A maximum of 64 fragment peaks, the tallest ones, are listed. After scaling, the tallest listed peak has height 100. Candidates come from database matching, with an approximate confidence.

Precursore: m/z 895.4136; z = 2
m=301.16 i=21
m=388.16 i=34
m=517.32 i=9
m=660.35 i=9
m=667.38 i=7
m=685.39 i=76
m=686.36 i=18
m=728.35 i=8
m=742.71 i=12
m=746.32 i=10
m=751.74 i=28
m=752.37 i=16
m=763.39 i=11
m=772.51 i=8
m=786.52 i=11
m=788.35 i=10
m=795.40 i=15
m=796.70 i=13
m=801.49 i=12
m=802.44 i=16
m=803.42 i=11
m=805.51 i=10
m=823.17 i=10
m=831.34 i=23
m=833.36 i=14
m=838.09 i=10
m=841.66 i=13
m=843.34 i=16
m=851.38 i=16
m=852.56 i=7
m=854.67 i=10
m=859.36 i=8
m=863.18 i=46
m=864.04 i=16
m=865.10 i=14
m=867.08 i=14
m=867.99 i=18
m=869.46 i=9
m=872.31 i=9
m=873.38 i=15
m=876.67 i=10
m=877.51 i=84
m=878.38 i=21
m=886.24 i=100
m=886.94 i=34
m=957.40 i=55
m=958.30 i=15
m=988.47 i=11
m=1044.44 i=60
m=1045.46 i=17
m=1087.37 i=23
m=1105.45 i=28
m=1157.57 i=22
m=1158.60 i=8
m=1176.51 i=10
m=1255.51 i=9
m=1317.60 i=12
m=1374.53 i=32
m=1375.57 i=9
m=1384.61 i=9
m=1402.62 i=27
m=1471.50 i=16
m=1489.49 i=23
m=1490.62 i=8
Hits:
1) WTQGC[Carbamidomethyl]LSGGGTPAESPGK: confident
Mods: carbamidomethylation on C5
Precursor error: +1.4 ppm
Neutral mass: 1788.813 Da
Stretches of unproven order: G10-T11, P12-A13, P16-K18
Peaks accounted for: y3 +PGK (301.16), y5 +ES (517.32), y7 +PA (685.39), y9 +GT (843.34), y11 +GG (957.40), y12 +S (1044.44), y13 +L (1157.57), y14 +C[Carbamidomethyl] (1317.60), y15 +G (1374.53), y16^2 +Q (751.74), y17^2 +T (802.44), b6 (746.32), b7 +S (833.36), b11 (1105.45), b14 +PAE (1402.62), b15 +S (1489.49), y7-H2O (667.38), b6-H2O (728.35), b8-H2O (872.31), b8-NH3 (873.38), b11-H2O (1087.37), b13-H2O (1255.51), b14-H2O (1384.61), b15-H2O (1471.50), y4 or a3 (388.16), parent-H2O^2 (886.24), y7 iso1 (686.36), y11 iso1 (958.30), y12 iso1 (1045.46), y13 iso1 (1158.60), y15 iso1 (1375.57), b15 iso1 (1490.62)

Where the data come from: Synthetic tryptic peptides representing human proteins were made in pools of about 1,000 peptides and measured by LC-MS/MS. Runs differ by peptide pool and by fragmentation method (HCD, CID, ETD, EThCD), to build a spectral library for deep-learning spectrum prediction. Sample conditions: run type: standard; material: synthetic tryptic peptide pool. Note that the data were acquired on Orbitrap Fusion ETD with CID fragmentation. Expect fragment mass errors of up to 0.5 m/z. Source: synthetic peptides.